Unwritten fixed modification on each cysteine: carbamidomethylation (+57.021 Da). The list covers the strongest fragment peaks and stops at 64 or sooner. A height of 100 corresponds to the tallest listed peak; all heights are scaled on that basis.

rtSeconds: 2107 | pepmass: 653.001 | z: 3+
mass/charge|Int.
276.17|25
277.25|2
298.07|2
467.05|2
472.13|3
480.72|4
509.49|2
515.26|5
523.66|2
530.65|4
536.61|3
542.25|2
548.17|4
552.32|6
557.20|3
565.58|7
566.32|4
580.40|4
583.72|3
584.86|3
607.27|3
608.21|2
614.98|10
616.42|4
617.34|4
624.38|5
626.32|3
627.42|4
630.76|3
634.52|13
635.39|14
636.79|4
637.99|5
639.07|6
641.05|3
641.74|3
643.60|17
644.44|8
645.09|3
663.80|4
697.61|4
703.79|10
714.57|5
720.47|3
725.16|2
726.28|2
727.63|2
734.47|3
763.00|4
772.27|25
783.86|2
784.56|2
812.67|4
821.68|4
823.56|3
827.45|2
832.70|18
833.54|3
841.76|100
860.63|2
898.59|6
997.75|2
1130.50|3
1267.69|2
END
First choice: DSLVHSSPHVALSHVDTR
Estimated probability: 99%
Modified residues: none
Calculated monoisotopic mass: 1955.9813 Da
Share of listed intensity explained: 55%
Bond coverage: 13 of 17
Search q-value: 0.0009
Taxon: Mus musculus
Order not fixed by the main ion series: S2-L3, V15-D16, T17-R18
Fragment annotation: 276.17 y2 +TR | 627.42 y5 +HVD | 714.57 y6 +S | 827.45 y7 +L | 898.59 y8 +A | 997.75 y9 +V | 616.42 y11^2+ +PH | 703.79 y13^2+ +SS | 772.27 y14^2+ +H | 821.68 y15^2+ +V | 614.98 y17^3+ +SL | 552.32 b5 | 726.28 b7 +SS | 823.56 b8 +P | 1130.50 b11 +HVA | 734.47 b14^2+ +LSH | 841.76 b16^2+ +VD | 832.70 b16-H2O^2+

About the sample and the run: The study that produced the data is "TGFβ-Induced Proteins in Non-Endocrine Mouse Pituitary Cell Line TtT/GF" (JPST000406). The sample analysed here came from Mus musculus. Conditions of this sample: strain: TtT/GF; material: cultured cells; silac mix: vehicle (light) and SB431542 TGFβ receptor I inhibitor (heavy); fraction: fraction 23. The digestion used trypsin. Instrument for these spectra: LTQ Orbitrap. Fragment masses are of low resolution, good to about 0.5 m/z.